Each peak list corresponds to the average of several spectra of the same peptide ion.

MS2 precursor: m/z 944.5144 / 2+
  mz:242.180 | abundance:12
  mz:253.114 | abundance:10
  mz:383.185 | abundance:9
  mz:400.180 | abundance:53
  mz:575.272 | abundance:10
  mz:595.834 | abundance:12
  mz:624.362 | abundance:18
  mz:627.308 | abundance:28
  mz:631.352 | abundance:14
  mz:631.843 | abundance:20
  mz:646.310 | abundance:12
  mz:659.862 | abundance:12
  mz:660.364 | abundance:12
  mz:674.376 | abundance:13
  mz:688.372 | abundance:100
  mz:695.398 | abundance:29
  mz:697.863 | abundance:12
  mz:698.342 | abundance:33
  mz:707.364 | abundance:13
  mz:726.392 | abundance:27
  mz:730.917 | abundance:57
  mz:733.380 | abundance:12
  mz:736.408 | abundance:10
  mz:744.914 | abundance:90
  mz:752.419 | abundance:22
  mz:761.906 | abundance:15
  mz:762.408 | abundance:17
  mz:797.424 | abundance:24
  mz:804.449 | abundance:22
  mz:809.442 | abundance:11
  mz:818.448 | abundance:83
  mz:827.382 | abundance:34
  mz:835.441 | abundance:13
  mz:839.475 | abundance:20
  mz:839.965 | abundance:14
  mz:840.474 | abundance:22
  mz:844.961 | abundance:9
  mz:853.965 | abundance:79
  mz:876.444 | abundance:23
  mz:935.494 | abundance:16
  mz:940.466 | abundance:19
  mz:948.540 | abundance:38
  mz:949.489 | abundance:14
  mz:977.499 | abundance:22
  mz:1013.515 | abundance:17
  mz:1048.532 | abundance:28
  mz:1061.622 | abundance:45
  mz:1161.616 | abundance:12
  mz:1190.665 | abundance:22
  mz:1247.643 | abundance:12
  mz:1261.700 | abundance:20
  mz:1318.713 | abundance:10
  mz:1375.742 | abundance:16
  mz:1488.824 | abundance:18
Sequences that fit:
- LKPIGDAGPVIEAGGIFAY, probability 0.99
Modified residues: none
Elemental formula: C89H138N20O25
Backbone bonds with an ion: 13 of 18
Residues the ladder does not order: L1-K2, P3-D6, P9-V10
Fragment ions: 253.114 -> y2 | 400.180 -> y3 | 627.308 -> y6 | 698.342 -> y7 | 827.382 -> y8 | 940.466 -> y9 | 242.180 -> b2 | 624.362 -> b6 | 695.398 -> b7 | 752.419 -> b8 | 948.540 -> b10 | 1061.622 -> b11 | 1190.665 -> b12 | 595.834 -> b12^2 | 1261.700 -> b13 | 631.352 -> b13^2 | 1318.713 -> b14 | 659.862 -> b14^2 | 1375.742 -> b15 | 688.372 -> b15^2 | 1488.824 -> b16 | 744.914 -> b16^2 | 818.448 -> b17^2 | 853.965 -> b18^2 | 736.408 -> b16-NH3^2 | 809.442 -> b17-H2O^2 | 844.961 -> b18-H2O^2 | 935.494 -> parent-H2O^2 | 383.185 -> internal PIGD | 631.843 -> b13^2 M+1 | 660.364 -> b14^2 M+1

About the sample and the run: The sample was prepared from Zea mays. Precursor fragmentation: CID.